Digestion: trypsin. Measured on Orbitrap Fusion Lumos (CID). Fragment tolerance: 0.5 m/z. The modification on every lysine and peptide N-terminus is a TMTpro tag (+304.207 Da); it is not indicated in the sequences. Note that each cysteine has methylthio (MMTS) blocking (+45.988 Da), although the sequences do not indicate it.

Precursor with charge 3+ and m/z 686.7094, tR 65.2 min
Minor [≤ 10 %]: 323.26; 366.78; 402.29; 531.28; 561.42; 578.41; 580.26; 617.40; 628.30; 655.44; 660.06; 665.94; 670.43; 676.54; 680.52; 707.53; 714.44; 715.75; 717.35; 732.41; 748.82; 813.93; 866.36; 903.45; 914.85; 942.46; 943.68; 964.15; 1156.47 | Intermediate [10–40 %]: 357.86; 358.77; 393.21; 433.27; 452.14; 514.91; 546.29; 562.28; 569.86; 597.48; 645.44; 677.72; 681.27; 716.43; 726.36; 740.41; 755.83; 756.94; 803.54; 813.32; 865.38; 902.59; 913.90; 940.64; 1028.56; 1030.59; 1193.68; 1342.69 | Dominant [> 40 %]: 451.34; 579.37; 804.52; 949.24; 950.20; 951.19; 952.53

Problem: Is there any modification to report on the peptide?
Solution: None.

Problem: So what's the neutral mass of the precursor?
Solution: M = (m/z − 1.00728) × 3 = 2057.106 Da.

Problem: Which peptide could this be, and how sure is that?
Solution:
1. QIVSAVQYCHQK (high)

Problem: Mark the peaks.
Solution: 323.26 -> b3++; 358.77 -> y3++; 366.78 -> b4++; 402.29 -> b5++; 433.27 -> b1+ or y1-H2O+; 451.34 -> y1+; 452.14 -> y1+ M+1; 514.91 -> y5++; 546.29 -> b2+; 561.42 -> y2-H2O+; 562.28 -> y2-NH3+; 579.37 -> y2+; 580.26 -> y2+ M+1; 597.48 -> b8++; 617.40 -> a3+; 628.30 -> y7++; 645.44 -> b3+; 707.53 -> y9++; 714.44 -> b4-H2O+; 716.43 -> y3+; 717.35 -> y3+ M+1; 732.41 -> b4+; 740.41 -> b10++; 803.54 -> b5+; 804.52 -> b11++; 813.32 -> y11++; 865.38 -> y4+; 866.36 -> y4+ M+1; 902.59 -> b6+; 903.45 -> b6+ M+1; 1028.56 -> y5+; 1030.59 -> b7+; 1156.47 -> y6+; 1193.68 -> b8+; 1342.69 -> b9+

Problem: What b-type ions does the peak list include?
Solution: b2, b3, b4, b5, b6, b7, b8, b9, b10 and b11.

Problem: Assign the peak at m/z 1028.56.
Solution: The peak at m/z 1028.56 is the ion y5+, which here means the last 5 residues (YCHQK), charge 1+.